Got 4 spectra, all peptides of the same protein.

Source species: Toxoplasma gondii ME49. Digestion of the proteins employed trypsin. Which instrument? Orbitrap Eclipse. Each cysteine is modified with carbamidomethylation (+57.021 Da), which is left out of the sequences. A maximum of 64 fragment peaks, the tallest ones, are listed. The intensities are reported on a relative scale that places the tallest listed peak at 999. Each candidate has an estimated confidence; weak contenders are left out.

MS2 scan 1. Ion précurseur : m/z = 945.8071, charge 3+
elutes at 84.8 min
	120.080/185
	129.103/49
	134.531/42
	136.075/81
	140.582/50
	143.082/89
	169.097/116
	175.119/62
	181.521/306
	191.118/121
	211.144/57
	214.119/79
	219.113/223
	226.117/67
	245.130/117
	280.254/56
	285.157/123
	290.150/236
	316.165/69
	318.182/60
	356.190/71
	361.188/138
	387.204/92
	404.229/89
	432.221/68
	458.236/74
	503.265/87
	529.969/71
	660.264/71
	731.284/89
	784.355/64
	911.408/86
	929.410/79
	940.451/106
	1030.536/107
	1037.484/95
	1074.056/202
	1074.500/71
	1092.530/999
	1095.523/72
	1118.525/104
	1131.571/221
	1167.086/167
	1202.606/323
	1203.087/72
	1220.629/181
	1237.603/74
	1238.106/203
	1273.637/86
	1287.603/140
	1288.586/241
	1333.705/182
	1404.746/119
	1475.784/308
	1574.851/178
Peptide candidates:
1) FAAAAAADSADEAVVAALKPASSSGSSLSGR, 99%
Fragment ions: 120.08 (F immonium) | 143.08 (AA internal) | 169.10 (PA internal) | 175.12 (y1) | 191.12 (a2) | 214.12 (AAA internal) | 219.11 (b2) | 285.16 (AAAA internal) | 290.15 (b3) | 361.19 (b4) | 404.23 (a5) | 432.22 (b5) | 503.27 (b6) | 1030.54 (y22^2) | 1074.06 (y23^2) | 1092.53 (y12) | 1131.57 (y24^2) | 1167.09 (y25^2) | 1220.63 (y13) | 1238.11 (y27^2) | 1273.64 (y28^2) | 1333.71 (y14) | 1404.75 (y15) | 1475.78 (y16) | 1574.85 (y17)

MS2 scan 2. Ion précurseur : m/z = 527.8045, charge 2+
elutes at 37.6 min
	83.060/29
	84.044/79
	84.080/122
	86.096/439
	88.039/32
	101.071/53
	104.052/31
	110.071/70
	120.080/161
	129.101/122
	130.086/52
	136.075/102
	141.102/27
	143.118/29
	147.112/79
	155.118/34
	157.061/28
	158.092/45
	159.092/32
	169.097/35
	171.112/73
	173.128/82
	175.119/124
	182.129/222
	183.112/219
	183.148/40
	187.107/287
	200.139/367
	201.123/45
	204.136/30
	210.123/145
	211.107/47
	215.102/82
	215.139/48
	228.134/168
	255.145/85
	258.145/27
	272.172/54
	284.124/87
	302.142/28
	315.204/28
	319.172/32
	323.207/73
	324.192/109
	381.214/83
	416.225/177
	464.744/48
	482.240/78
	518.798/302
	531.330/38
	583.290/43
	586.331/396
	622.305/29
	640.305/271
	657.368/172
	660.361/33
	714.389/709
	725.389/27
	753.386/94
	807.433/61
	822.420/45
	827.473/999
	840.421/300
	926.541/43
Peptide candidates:
1) QVLGAGLGSPR, 99%
Fragment ions: 84.04 (Q-NH3 immonium) | 86.10 (L/I immonium) | 101.07 (a1) | 143.12 (LG-CO internal) | 158.09 (y1-NH3) | 171.11 (LG internal) | 175.12 (y1) | 200.14 (a2) | 210.12 (b2-H2O) | 211.11 (b2-NH3) | 228.13 (b2) | 255.15 (y2-NH3) | 258.15 (LGS internal) | 272.17 (y2) | 323.21 (b3-H2O) | 324.19 (b3-NH3) | 381.21 (b4-NH3) | 416.23 (y4) | 518.80 (p-H2O^2) | 586.33 (y6) | 657.37 (y7) | 714.39 (y8) | 827.47 (y9) | 926.54 (y10)

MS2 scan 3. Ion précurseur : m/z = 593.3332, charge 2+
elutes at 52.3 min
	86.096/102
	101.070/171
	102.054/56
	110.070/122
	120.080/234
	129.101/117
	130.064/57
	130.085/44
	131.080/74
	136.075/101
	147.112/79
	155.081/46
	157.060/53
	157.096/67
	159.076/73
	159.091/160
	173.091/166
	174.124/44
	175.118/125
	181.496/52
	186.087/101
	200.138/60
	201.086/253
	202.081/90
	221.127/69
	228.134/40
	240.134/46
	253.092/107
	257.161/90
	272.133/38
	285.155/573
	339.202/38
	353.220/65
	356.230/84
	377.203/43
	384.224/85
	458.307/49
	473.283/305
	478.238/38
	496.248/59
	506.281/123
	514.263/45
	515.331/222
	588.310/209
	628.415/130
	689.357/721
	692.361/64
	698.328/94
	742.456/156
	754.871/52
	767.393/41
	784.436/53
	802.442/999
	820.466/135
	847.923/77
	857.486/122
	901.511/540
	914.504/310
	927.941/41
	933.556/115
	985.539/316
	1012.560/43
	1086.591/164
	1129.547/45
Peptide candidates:
1) VGQVLTDALNR, 99%
Fragment ions: 86.10 (L/I immonium) | 101.07 (Q immonium) | 129.10 (a2) | 157.10 (b2) | 175.12 (y1) | 186.09 (GQ internal) | 200.14 (QV-CO internal) | 228.13 (QV internal) | 257.16 (a3) | 272.13 (y2-NH3) | 285.16 (b3) | 356.23 (a4) | 384.22 (b4) | 473.28 (y4) | 506.28 (y9-H2O^2) | 588.31 (y5) | 689.36 (y6) | 767.39 (b8-NH3) | 784.44 (y7-H2O) | 802.44 (y7) | 901.51 (y8) | 1086.59 (y10)

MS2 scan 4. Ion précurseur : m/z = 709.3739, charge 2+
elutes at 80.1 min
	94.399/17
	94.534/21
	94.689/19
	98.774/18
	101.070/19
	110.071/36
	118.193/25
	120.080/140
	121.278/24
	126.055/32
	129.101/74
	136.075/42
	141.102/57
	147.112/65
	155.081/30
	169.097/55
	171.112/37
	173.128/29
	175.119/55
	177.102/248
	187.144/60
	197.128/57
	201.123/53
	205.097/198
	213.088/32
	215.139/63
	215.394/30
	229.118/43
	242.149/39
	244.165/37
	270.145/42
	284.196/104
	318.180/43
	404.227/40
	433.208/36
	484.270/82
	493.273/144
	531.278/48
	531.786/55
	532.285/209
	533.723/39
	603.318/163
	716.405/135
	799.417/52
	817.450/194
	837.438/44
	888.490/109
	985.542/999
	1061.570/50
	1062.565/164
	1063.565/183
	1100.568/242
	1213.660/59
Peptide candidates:
1) GFLDPATLAQSAAR, 99%
Fragment ions: 101.07 (Q immonium) | 120.08 (F immonium) | 141.10 (PA-CO internal) | 169.10 (PA internal) | 175.12 (y1) | 177.10 (a2) | 187.14 (TL-CO internal) | 197.13 (TL-H2O internal) | 201.12 (LD-CO internal) | 205.10 (b2) | 213.09 (DP internal) | 215.14 (TL internal) | 229.12 (LD internal) | 270.15 (PAT internal) | 318.18 (b3) | 404.23 (y4) | 433.21 (b4) | 484.27 (y10-H2O^2) | 493.27 (y10^2) | 532.29 (y5) | 603.32 (y6) | 716.41 (y7) | 817.45 (y8) | 888.49 (y9) | 985.54 (y10) | 1100.57 (y11) | 1213.66 (y12)

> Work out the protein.
Bromodomain-containing protein (TGME49_306460, S8EVL0).

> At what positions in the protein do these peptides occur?
VGQVLTDALNR (127-137), FAAAAAADSADEAVVAALKPASSSGSSLSGR (230-260), GFLDPATLAQSAAR (261-274), QVLGAGLGSPR (346-356).

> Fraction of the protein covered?
They account for 67 of the protein's 1061 residues (6%).